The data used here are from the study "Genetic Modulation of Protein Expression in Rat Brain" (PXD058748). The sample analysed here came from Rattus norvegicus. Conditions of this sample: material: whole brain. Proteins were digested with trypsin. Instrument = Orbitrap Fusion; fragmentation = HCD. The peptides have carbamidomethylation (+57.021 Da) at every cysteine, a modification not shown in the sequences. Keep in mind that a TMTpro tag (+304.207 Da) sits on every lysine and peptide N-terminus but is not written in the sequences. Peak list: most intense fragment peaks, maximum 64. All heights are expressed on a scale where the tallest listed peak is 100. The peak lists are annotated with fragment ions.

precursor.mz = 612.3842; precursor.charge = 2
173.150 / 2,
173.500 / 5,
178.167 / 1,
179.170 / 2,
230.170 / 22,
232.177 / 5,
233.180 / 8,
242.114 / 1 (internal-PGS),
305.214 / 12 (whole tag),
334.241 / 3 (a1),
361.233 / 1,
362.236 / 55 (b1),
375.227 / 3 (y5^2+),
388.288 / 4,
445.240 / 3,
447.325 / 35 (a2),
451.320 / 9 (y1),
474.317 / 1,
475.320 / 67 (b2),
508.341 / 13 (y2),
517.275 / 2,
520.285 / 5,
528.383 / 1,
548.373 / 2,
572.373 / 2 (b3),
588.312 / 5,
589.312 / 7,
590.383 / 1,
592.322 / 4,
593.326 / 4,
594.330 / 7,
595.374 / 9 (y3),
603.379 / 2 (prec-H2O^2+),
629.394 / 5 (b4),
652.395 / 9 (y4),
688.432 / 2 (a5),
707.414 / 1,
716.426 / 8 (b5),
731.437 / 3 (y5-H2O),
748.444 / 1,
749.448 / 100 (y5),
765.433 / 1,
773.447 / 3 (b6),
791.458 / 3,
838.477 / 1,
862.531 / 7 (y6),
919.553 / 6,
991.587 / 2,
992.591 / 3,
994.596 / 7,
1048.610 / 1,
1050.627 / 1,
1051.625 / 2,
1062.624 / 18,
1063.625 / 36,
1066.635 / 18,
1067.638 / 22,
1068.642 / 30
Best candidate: GLPGSGK (high, 99%)
Modifications: only the fixed ones
Precursor mass error: +0.6 ppm
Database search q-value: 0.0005